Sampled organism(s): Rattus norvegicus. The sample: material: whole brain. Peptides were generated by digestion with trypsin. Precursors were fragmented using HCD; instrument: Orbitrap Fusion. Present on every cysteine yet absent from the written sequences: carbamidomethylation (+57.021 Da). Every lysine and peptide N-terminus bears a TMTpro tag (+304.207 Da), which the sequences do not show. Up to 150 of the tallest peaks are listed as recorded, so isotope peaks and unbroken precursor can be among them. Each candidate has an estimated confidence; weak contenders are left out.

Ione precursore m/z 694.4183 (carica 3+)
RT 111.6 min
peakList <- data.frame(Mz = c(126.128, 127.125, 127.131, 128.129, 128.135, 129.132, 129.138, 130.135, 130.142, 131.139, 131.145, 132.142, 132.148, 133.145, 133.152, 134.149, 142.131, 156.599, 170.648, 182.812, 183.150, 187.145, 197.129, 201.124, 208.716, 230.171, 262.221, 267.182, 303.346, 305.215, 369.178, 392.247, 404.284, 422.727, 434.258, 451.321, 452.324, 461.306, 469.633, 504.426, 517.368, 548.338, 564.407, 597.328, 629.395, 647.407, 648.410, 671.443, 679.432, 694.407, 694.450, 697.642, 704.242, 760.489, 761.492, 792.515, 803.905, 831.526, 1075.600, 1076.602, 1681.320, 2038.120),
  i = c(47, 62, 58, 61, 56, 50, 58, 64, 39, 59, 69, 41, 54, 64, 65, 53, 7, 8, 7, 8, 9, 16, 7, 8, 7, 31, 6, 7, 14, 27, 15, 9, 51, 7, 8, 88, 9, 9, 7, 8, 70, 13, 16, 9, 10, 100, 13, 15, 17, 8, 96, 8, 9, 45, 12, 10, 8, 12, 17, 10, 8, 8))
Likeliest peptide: VGSVLAEDLTLDLK
Conf.: 99%
Chemical formula: C81[13C]14H163N17[15N]4O29 | Calculated mass: 2080.2277 Da | Precursor mass error: +2.6 ppm | Bonds covered: 11 of 13 | Species: Rattus norvegicus | Residues the ladder does not order: E7-D8, L9-T10
Matched peaks: b4 (647.407); y1 (451.321); reporter (131.145); reporter (133.152); reporter (133.145); reporter (130.135); reporter (127.125); reporter (128.129); reporter (131.139); reporter (129.138); reporter (127.131); reporter (128.135); reporter (132.148); reporter (134.149); b1 (404.284); reporter (129.132); reporter (126.128); b5 (760.489); reporter (132.142); reporter (130.142); tag ion (305.215); y3 (679.432); b8 (1075.600); y2 (564.407); b3 (548.338); b4 13C (648.410); b6 (831.526); b5 13C (761.492); b8 13C (1076.602); b4-H2O (629.395); y4 (792.515); y1 13C (452.324); b2 (461.306)